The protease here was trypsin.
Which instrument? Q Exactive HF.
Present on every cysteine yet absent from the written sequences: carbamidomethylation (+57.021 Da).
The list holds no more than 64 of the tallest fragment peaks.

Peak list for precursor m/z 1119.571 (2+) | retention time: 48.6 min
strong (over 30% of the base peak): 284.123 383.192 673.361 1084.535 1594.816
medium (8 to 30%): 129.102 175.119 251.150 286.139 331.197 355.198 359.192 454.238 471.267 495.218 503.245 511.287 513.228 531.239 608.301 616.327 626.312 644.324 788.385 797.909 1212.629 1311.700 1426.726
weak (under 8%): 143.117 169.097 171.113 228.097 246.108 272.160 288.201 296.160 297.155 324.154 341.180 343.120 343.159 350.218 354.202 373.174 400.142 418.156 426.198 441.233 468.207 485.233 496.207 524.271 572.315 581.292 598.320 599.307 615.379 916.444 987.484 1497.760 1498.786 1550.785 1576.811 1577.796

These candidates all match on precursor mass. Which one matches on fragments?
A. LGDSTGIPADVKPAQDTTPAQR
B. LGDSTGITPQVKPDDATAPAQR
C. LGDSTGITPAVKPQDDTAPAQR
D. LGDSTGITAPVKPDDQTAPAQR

Pick A, LGDSTGIPADVKPAQDTTPAQR. Matched b and y ions stand at 19 for A, 9 for B, 9 for C and 9 for D.

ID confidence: 0.99
Fragment annotation:
143.117 a2
169.097 int PA
171.113 b2
175.119 y1
228.097 int STG-H2O
246.108 int STG
272.160 int TGI
284.123 int PAD
286.139 b3
297.155 int PAQ
359.192 int STGI
373.174 b4
383.192 int PADV
454.238 y4-NH3
471.267 y4
503.245 a6
511.287 int PADVK
513.228 b6-H2O
531.239 b6
572.315 y5
616.327 a7
626.312 b7-H2O
644.324 b7
673.361 y6
788.385 y7
797.909 y15++
916.444 y8
987.484 y9
1084.535 y10
1212.629 y11
1311.700 y12
1426.726 y13
1497.760 y14
1576.811 y15-H2O
1577.796 y15-NH3
1594.816 y15